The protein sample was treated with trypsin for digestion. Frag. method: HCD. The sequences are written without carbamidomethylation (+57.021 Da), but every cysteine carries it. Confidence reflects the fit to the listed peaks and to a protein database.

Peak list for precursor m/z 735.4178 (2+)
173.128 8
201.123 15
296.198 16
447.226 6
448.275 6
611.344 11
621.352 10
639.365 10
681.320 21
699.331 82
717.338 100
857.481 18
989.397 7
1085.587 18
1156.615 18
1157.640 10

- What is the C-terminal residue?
  Lysine, written K.

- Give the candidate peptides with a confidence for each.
  LSLADIFVYTSLK (high, 99%)

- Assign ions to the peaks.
  1156.615 y10, 1085.587 y9, 857.481 y7, 296.198 b3-H2O, 201.123 b2, 611.344 y5, 173.128 a2, 447.226 ADIF internal, 448.275 y4